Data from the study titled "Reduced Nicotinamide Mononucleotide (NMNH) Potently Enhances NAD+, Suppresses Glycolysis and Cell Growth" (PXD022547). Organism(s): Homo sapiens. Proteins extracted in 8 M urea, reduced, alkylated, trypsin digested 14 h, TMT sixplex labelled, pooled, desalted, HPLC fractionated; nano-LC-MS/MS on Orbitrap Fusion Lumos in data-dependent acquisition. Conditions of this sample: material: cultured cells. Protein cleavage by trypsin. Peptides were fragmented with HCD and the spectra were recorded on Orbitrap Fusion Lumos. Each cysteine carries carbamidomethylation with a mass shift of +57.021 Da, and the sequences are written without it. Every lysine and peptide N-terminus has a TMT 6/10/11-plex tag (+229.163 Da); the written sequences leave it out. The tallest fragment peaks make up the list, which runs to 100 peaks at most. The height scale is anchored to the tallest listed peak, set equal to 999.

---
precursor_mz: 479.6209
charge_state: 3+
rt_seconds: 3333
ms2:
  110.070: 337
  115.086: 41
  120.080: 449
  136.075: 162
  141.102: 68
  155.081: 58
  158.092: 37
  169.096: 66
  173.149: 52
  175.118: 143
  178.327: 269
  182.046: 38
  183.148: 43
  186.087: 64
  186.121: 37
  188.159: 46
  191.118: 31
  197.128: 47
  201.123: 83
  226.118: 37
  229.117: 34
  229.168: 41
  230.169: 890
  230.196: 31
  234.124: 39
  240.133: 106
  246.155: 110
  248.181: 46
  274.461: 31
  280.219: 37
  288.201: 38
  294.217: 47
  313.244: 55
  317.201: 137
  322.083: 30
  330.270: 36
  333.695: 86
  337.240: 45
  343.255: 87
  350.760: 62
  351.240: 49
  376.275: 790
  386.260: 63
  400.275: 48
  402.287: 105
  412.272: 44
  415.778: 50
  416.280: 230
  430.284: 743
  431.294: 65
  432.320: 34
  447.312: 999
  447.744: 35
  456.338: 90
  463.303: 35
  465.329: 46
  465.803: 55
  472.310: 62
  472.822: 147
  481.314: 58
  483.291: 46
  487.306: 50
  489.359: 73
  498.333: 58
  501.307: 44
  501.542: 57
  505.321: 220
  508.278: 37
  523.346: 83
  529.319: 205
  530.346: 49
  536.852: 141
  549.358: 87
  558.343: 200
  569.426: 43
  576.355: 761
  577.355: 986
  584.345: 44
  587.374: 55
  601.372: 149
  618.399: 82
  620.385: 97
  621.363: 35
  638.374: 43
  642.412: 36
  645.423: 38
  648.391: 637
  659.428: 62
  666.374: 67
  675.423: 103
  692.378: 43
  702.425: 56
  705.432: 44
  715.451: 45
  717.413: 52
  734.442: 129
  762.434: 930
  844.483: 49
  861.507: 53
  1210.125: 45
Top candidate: SIFANVEAK (prob. 0.99)
Mods: only the fixed ones
Formula: C60[13C]8H111N13[15N]2O18
Error: -2.2 ppm
Bonds covered: 8 of 8
Source protein: WASH complex subunit 4 (WASHC4, Q2M389)
Position in protein: 294-302
Annotation: 120.080 = immonium F | 158.092 = int. AN-CO | 186.087 = int. AN | 201.123 = int. VE-CO | 229.117 = int. VE | 230.169 = cleaved tag | 317.201 = b_1 | 376.275 = y_1 | 402.287 = a_2 | 412.272 = b_2-H2O | 430.284 = b_2 | 447.312 = y_2 | 549.358 = a_3 | 558.343 = y_3-H2O | 576.355 = y_3 | 577.355 = b_3 | 648.391 = b_4 | 675.423 = y_4 | 734.442 = a_5 | 762.434 = b_5 | 844.483 = b_6-NH3 | 861.507 = b_6